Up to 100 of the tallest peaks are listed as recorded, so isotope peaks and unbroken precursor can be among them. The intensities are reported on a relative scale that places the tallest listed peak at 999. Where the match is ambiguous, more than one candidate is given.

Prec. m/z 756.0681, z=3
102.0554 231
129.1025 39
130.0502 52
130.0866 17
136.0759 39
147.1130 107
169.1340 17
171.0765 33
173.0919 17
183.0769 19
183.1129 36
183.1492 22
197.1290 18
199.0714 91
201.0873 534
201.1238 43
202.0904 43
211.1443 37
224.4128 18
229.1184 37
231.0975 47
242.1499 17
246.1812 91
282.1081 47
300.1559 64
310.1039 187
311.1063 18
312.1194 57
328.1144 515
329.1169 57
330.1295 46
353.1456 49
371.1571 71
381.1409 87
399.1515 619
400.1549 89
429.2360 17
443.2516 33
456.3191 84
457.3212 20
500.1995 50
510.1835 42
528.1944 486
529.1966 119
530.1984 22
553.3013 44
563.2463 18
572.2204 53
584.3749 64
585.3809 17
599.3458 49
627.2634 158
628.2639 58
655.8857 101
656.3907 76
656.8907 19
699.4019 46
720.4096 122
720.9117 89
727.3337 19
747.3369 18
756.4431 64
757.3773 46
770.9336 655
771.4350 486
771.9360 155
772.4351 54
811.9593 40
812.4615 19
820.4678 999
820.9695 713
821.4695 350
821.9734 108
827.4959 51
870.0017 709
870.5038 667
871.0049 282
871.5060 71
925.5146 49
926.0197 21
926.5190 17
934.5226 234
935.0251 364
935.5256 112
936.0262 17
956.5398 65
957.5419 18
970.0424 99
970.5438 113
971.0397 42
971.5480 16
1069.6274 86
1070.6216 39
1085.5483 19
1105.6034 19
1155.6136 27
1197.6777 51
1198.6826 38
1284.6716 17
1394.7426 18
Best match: (-17.03)-QSEAEVVTEIQLEKDQPLVK 99%
Modified residues: cyclisation to pyroglutamate on the N-terminus; Formula: C99H164N24O36; Precursor mass error: +3.7 ppm; Backbone bonds with an ion: 17 of 19; Precursor neutral mass: 2265.182 Da
Peaks accounted for:
mz,ion
102.0554,imm. E
129.1025,y1-H2O
130.0866,y1-NH3
147.1130,y1
171.0765,a2
173.0919,int(EA-CO)
183.0769,int(EA-H2O)
183.1129,int(VT-H2O)
183.1492,int(PL-CO)
199.0714,b2
201.0873,int(EA)
201.1238,int(VT)
202.0904,int(EA) 13C
211.1443,int(PL)
229.1184,int(EV)
231.0975,int(TE)
242.1499,int(IQ)
246.1812,y2
300.1559,int(AEV)
310.1039,b3-H2O
311.1063,b3-H2O 13C
312.1194,int(EAE-H2O)
328.1144,b3
329.1169,b3 13C
330.1295,int(EAE)
371.1571,a4
381.1409,b4-H2O
399.1515,b4
400.1549,b4 13C
429.2360,int(EVVT)
443.2516,int(VTEI)
456.3191,y4
457.3212,y4 13C
500.1995,a5
510.1835,b5-H2O
528.1944,b5
529.1966,b5 13C
530.1984,b5 13C2
584.3749,y5
585.3809,y5 13C
599.3458,y10 2+
627.2634,b6
628.2639,b6 13C
655.8857,y11 2+
656.3907,y11 2+ 13C
656.8907,y11 2+ 13C2
699.4019,y6
720.4096,y12 2+
720.9117,y12 2+ 13C
770.9336,y13 2+
771.4350,y13 2+ 13C
771.9360,y13 2+ 13C2
772.4351,y13 2+ 13C3
811.9593,y14-NH3 2+
812.4615,y14-NH3 2+ 13C
820.4678,y14 2+
820.9695,y14 2+ 13C
821.4695,y14 2+ 13C2
821.9734,y14 2+ 13C3
827.4959,y7
870.0017,y15 2+
870.5038,y15 2+ 13C
871.0049,y15 2+ 13C2
871.5060,y15 2+ 13C3
925.5146,y16-H2O 2+
926.0197,y16-H2O 2+ 13C
926.5190,y16-H2O 2+ 13C2
934.5226,y16 2+
935.0251,y16 2+ 13C
935.5256,y16 2+ 13C2
936.0262,y16 2+ 13C3
956.5398,y8
957.5419,y8 13C
970.0424,y17 2+
970.5438,y17 2+ 13C
971.0397,y17 2+ 13C2
971.5480,y17 2+ 13C3
1069.6274,y9
1070.6216,y9 13C
1197.6777,y10
1198.6826,y10 13C

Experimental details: The sample is from Homo sapiens. Sample details: material: cells; strain: 143B.TK- and its rho0 derivative (mixed); method: SILAC labelling, Q Exactive; silac mix: rho0 cells versus parental 143B.TK- cells. Proteins were subjected to digestion with trypsin. Tandem mass spectra were obtained by HCD.